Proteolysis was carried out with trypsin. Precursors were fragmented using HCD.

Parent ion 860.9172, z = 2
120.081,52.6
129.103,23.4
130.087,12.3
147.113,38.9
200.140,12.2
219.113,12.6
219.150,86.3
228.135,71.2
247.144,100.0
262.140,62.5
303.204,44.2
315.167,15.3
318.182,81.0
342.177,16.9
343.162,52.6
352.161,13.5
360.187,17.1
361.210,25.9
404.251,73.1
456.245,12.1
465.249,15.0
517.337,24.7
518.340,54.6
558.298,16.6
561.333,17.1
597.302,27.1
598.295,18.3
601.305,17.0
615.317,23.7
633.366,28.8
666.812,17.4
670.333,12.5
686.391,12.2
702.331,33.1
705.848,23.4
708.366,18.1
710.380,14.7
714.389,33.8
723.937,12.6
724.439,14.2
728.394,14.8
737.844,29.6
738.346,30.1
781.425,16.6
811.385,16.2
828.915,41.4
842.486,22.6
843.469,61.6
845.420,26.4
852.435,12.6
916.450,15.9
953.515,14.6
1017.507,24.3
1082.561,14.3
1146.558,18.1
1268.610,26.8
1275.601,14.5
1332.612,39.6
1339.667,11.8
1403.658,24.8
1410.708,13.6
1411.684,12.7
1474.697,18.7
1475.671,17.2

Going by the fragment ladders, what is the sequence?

Precursor m/z 860.9172 at 2+ works out to 1719.820 Da neutral mass.

y series, C-terminal residue first, counted from water plus a proton (19.018):
y1 147.113: +128.095 = K
y2 262.140: +115.027 = D
y3 361.210: +99.070 = V
y5 561.333: +200.123 = tentatively L/I + S, or T + V, order unknown
y6 708.366: +147.033 = M(+15.99)
y7 845.420: +137.054 = H
y8 916.450: +71.030 = A
y9 1017.507: +101.057 = T
y10 1146.558: +129.051 = E
y11 1275.601: +129.043 = E
y12 1332.612: +57.011 = G
y13 1403.658: +71.046 = A
y14 1474.697: +71.039 = A
From the final y ion to the full peptide (MH+): 246.13 = tentatively F + V, order unknown

b ions read from the N-terminal end; the starting point is a proton (1.007):
b2 247.144: +246.137 = tentatively F + V, order unknown
b3 318.182: +71.038 = A

Combined: [gap 246.137]AAGEETAHM(+15.99)[gap 200.123]VDK. These steps give only the mass of each gap.

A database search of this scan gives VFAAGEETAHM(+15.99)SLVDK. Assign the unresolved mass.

VF accounts for the 246.137 gap (calc. 246.137).
SL accounts for the 200.123 gap (calc. 200.116).
Whole peptide: calculated 1719.814 Da, measured 1719.820.

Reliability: 99%
Interpreted peaks: 147.113 = y1, 262.140 = y2, 361.210 = y3, 561.333 = y5, 708.366 = y6, 845.420 = y7, 916.450 = y8, 1017.507 = y9, 1146.558 = y10, 1275.601 = y11, 1332.612 = y12, 666.812 = y12(2+), 1403.658 = y13, 702.331 = y13(2+), 1474.697 = y14, 737.844 = y14(2+), 811.385 = y15(2+), 247.144 = b2, 318.182 = b3, 129.103 = y1-H2O, 130.087 = y1-NH3, 781.425 = y7-CH4SO, 953.515 = y9-CH4SO, 1268.610 = y12-CH4SO, 670.333 = y13-CH4SO(2+), 705.848 = y14-CH4SO(2+), 219.150 = a2, 828.915 = precursor-CH4SO(2+), 219.113 = FA internal, 120.081 = Imm-F, 738.346 = y14(2+) M+1